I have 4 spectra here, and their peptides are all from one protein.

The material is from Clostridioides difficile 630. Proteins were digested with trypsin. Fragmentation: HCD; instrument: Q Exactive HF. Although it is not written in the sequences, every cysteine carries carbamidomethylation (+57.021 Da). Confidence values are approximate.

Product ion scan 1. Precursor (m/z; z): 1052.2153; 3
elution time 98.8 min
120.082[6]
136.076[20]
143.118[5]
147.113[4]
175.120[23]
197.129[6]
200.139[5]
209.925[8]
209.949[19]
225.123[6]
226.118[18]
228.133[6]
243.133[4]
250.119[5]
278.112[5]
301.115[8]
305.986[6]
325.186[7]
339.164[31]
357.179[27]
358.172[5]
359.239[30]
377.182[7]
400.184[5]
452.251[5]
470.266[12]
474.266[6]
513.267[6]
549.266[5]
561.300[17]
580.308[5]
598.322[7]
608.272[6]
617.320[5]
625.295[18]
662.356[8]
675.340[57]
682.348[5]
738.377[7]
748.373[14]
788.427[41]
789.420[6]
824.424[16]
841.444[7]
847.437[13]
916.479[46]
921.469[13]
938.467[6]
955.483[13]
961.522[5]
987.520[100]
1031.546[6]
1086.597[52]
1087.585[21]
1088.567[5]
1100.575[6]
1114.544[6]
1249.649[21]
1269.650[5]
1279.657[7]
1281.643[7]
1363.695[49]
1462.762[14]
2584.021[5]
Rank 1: ELNLQSGVNPQVGQDLVNYVAQLNSDAIR (90%)
Peak assignments:
175.120	y1+
359.239	y3+
474.266	y4+
561.300	y5+
675.340	y6+
788.427	y7+
916.479	y8+
987.520	y9+
1086.597	y10+
1249.649	y11+
1363.695	y12+
682.348	y12++
1462.762	y13+
938.467	y17++
1100.575	y20++
243.133	b2+
357.179	b3+
470.266	b4+
598.322	b5+
841.444	b8+
955.483	b9+
1279.657	b12+
225.123	b2-H2O+
339.164	b3-H2O+
452.251	b4-H2O+
580.308	b5-H2O+
824.424	b8-NH3+
200.139	int. LN-CO
226.118	int. PQ
228.133	int. LN
250.119	int. NY-CO
278.112	int. NY
301.115	int. GQD
325.186	int. PQV
358.172	int. SGVN
377.182	int. VNY
400.184	int. VGQD
625.295	int. PQVGQD
136.076	immonium Y

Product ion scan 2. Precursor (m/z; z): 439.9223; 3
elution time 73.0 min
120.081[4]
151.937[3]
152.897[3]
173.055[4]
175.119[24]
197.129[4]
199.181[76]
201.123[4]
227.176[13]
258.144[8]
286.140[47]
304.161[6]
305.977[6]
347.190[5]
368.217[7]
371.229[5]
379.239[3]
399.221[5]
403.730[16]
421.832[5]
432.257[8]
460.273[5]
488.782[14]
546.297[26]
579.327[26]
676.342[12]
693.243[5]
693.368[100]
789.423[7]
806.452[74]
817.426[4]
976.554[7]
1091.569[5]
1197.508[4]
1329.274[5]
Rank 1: LLDGLINFKER (99%)
Peak assignments:
175.119	y1+
304.161	y2+
432.257	y3+
579.327	y4+
693.368	y5+
347.190	y5++
806.452	y6+
403.730	y6++
460.273	y7++
976.554	y8+
488.782	y8++
546.297	y9++
227.176	b2+
399.221	b4+
676.342	y5-NH3+
789.423	y6-NH3+
199.181	a2+
371.229	a4+
173.055	int. DG
258.144	int. KE
286.140	int. LDG
120.081	immonium F

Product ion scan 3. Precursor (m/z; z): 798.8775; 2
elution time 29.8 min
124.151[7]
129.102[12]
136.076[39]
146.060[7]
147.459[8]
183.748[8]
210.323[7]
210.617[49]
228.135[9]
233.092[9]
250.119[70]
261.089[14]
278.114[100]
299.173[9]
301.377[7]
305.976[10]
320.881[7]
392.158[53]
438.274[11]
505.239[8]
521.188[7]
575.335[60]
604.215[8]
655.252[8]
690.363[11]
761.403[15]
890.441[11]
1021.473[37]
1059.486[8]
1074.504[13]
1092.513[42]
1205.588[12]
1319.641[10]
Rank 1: NYNLAMEADHYKK (99%)
Peak assignments:
438.274	y3+
575.335	y4+
690.363	y5+
761.403	y6+
890.441	y7+
1021.473	y8+
1092.513	y9+
1205.588	y10+
1319.641	y11+
278.114	b2+
392.158	b3+
505.239	b4+
129.102	y1-H2O+
1074.504	y9-H2O+
261.089	b2-NH3+
250.119	a2+
228.135	int. NL
299.173	int. NLA
136.076	immonium Y

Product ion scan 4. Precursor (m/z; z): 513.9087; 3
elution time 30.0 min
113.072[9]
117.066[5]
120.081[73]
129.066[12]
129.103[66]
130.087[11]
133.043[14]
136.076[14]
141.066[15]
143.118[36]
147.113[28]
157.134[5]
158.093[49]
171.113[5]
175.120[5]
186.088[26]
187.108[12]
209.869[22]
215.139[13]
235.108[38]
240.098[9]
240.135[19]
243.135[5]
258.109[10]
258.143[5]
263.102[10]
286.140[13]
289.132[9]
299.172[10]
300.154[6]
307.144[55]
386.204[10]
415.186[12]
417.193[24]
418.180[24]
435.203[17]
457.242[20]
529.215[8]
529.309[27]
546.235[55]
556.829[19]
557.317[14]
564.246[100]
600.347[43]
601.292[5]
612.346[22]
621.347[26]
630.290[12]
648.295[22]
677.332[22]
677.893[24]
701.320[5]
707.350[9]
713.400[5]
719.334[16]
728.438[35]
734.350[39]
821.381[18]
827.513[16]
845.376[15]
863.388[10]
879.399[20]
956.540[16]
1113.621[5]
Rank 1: DFKEAGASGIEQCK (99%)
Peak assignments:
147.113	y1+
307.144	y2+
435.203	y3+
564.246	y4+
677.332	y5+
734.350	y6+
821.381	y7+
263.102	b2+
648.295	b6+
719.334	b7+
863.388	b9+
129.103	y1-H2O+
130.087	y1-NH3+
289.132	y2-H2O+
417.193	y3-H2O+
418.180	y3-NH3+
546.235	y4-H2O+
630.290	b6-H2O+
701.320	b7-H2O+
845.376	b9-H2O+
235.108	a2+
129.066	int. AG
143.118	int. GI-CO
171.113	int. GI
215.139	int. IE-CO
240.098	int. EQ-H2O
240.135	int. KE-H2O
243.135	int. IE
258.109	int. EQ
258.143	int. KE
300.154	int. GIE
386.204	int. KEAG
120.081	immonium F
133.043	immonium C(cam)
Likely interfering peptide: NAIEGVEVKAPERK (3+), giving b2+ 186.088, b3+ 299.172, y4+ 529.309, y5+ 600.347, y6+ 728.438, y7+ 827.513

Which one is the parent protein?
Spore coat protein CotB (cotB, Q18C29).

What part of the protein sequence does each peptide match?
NYNLAMEADHYKK (37-49), ELNLQSGVNPQVGQDLVNYVAQLNSDAIR (104-132), LLDGLINFKER (133-143), DFKEAGASGIEQCK (261-274).

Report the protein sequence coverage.
22% coverage, from 67 of 304 residues.